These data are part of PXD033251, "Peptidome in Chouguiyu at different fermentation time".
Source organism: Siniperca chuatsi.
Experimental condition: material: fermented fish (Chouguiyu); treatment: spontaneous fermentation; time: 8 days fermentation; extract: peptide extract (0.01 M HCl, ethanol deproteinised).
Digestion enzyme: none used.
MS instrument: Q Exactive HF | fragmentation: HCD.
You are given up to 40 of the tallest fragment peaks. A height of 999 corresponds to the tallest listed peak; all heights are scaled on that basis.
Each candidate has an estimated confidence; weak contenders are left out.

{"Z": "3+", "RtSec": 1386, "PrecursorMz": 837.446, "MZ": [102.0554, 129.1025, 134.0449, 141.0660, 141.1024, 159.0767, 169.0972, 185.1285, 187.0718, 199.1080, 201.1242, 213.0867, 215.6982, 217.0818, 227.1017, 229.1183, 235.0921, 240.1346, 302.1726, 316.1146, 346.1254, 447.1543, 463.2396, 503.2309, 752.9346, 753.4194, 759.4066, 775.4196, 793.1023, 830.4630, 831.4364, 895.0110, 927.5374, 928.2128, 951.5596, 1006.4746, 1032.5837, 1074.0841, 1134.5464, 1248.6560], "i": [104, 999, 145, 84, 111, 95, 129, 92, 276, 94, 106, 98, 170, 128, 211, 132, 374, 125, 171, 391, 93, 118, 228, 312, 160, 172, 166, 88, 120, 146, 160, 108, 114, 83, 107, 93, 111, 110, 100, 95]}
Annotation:
- b3, 316.1146
- y2, 235.0921
- b2, 187.0718
- prec-H2O^3+, 831.4364
- b13^2+, 752.9346
- y16^2+, 830.4630
- y1, 134.0449
- y2-H2O, 217.0818
- b4, 447.1543
- y19^2+, 1032.5837
- b20^2+, 1074.0841
- E immonium, 102.0554
- y11, 1134.5464
- b11, 1248.6560
- a2, 159.0767
- y3-H2O, 346.1254
- y10, 1006.4746
- y21^3+, 775.4196
Hits:
1. ADEMYLKGKLVKKEGGKATVETD | fairly high, 90%
Elemental formula: C109H184N28O37S
Calculated monoisotopic mass: 2509.3098 Da
Intensity explained: 41%
Precursor neutral mass: 2509.316 Da
Residues the ladder does not order: A1-D2, Y5-K7, G8-V11, E14-V20